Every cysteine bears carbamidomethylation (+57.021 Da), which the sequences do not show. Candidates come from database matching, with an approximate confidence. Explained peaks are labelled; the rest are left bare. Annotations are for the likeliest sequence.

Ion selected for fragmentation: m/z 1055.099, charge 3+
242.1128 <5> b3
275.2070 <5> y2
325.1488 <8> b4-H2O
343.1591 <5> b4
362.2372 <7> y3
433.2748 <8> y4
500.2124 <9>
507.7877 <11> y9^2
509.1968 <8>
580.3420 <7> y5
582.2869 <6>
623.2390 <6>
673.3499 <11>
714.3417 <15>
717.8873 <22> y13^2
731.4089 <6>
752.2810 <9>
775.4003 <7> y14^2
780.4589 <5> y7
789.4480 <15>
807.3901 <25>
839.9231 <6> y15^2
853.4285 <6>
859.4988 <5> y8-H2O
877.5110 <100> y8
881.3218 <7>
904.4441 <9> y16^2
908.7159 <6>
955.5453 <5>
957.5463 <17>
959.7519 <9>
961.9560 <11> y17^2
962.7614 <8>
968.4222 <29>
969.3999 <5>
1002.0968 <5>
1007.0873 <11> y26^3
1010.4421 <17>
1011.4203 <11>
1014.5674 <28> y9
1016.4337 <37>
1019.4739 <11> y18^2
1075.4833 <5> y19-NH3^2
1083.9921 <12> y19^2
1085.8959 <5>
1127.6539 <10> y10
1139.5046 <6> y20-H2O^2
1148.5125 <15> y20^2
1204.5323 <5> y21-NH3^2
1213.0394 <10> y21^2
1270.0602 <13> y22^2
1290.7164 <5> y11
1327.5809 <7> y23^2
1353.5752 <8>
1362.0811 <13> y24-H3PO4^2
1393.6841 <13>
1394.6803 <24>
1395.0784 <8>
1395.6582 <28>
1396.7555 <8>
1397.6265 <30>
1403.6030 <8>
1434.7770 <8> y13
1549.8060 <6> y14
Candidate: SGPTS[Phospho]DNEEEDDEEDGSYLHPSLFASKK - good; else SGPT[Phospho]SDNEEEDDEEDGSYLHPSLFASKK - speculative
Localization is not certain.
PTMs: phosphorylation on S5; Elemental formula: C129H192N33O58P; Share of listed intensity explained: 49%; Protein: Splicing factor, suppressor of white-apricot homolog (Sfswap, Q3USH5); Organism: Mus musculus; Neutral mass: 3162.275 Da

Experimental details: Sample: Mus musculus. Sample conditions: strain: E14TG2a embryonic stem cells; material: nuclear extract; genotype: 3xHA-E2F6 expressing; treatment: anti-HA immunoprecipitation. Run on Q Exactive Plus.